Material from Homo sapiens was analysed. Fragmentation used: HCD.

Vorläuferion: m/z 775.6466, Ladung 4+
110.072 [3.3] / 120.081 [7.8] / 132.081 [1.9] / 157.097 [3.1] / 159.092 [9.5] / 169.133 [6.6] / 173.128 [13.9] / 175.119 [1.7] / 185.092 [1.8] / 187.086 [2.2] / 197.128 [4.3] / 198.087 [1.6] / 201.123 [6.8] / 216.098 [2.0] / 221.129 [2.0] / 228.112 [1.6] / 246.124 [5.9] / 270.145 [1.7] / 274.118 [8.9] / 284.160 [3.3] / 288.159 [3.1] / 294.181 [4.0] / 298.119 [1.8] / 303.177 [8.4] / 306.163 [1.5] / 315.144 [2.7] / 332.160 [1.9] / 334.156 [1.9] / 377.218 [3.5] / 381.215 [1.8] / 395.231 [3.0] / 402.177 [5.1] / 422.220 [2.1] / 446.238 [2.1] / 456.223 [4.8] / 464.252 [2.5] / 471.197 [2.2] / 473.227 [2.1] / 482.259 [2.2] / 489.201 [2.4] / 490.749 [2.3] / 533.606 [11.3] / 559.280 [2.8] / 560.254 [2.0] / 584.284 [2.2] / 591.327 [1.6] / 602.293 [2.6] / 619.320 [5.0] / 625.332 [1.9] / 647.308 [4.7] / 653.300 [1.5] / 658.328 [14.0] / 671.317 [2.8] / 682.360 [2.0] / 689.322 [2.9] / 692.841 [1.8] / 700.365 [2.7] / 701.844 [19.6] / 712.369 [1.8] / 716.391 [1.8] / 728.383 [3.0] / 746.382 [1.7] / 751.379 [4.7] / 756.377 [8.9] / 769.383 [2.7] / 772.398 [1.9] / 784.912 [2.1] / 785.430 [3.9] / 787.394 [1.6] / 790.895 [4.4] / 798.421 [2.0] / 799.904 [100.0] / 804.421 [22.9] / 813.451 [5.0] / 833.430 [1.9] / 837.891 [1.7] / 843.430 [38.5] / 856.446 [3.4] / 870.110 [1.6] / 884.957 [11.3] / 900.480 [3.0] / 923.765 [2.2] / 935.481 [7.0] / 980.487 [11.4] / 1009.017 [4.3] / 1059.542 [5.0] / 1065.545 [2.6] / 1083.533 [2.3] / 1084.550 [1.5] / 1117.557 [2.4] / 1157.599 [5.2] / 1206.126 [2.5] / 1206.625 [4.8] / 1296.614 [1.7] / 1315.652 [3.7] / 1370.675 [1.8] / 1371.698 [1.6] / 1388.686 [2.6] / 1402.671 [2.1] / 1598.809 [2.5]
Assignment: SISWQSPPVTFTGIPVSPTHHPVGTGEQR
Match confidence: 0.99
Next best: none close
Matched intensity: 82%
Backbone bonds with an ion: 20 of 28
Source protein: Zinc finger protein 704 (ZNF704, Q6ZNC4)
Position in protein: 330-358
Taxon: Homo sapiens
Measured neutral mass: 3098.557 Da
Order not shown by the fragments: S1-I2, S3-Q5, P8-V9, P18-T19, G24-E27
Peak annotations: Imm-H 110.072, Imm-F 120.081, internal-VG 157.097, Imm-W 159.092, internal-PV-CO 169.133, a2 173.128, y1 175.119, internal-SP 185.092, internal-PV 197.128, internal-QS-H2O 198.087, b2 201.123, internal-QS 216.098, internal-SW-CO 246.124, b3-H2O 270.145, internal-SW 274.118, internal-PVS 284.160, internal-PPV 294.181, y2 303.177, internal-WQ 315.144, internal-SPPV 381.215, internal-PPVT 395.231, internal-SWQ 402.177, y8++ 422.220, b4-H2O 456.223, internal-PTHH 473.227, internal-PVSPT 482.259, y9++ 490.749, y15+++ 533.606, y10++ 559.280, b5-H2O 584.284, b5 602.293, internal-PVSPTH 619.320, y6 647.308, y12++ 658.328, b6-H2O 671.317, b6 689.322, y13-H2O++ 692.841, y13++ 701.844, y7 746.382, y14++ 751.379, y15-H2O++ 790.895, y15++ 799.904, y23+++ 804.421, y24+++ 833.430, y8 843.430, y16++ 856.446, y17++ 884.957, y18++ 935.481, y9 980.487, y19++ 1009.017, y20++ 1059.542, b10-H2O 1065.545, y10 1117.557, y22++ 1157.599, y23++ 1206.126, y23++ iso1 1206.625, y12 1315.652, b13-H2O 1370.675, b13 1388.686, y13 1402.671, b15 1598.809